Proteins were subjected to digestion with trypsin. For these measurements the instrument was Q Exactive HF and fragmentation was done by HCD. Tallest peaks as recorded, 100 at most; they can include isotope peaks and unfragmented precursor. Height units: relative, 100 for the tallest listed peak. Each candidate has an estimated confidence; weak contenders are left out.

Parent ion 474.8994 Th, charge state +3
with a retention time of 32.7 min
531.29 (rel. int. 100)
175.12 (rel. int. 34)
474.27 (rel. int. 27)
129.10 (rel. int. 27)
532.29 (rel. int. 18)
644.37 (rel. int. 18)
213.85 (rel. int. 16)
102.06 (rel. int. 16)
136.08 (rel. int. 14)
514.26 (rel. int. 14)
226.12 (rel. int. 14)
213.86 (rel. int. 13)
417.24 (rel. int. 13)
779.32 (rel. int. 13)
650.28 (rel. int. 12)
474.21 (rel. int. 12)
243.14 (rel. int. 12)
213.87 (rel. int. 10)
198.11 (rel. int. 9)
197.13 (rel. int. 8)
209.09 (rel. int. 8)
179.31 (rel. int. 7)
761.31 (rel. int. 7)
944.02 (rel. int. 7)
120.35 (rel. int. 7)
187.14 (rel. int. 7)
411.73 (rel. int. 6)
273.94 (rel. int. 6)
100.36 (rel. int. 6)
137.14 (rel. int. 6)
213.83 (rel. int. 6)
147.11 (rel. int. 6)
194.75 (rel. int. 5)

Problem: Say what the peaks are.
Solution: y(1) (175.12) | y(2) (417.24) | y(3) (531.29) | y(4) (644.37) | b(2) (243.14) | b(5) (650.28) | b(6) (779.32) | y(3)-NH3 (514.26) | b(2)-NH3 (226.12) | b(6)-H2O (761.31) | imm. E (102.06) | imm. Y (136.08) | y(3) iso1 (532.29)

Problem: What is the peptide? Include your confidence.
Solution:
* NKYEDEINK(glut)R (strong)

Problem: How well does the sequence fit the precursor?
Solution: Theoretical m/z 474.9002; mass error -1.6 ppm.

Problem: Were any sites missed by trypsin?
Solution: After K2; 1 in total.

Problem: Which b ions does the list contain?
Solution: b2, b5 and b6.

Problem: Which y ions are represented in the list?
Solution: y1, y2, y3 and y4.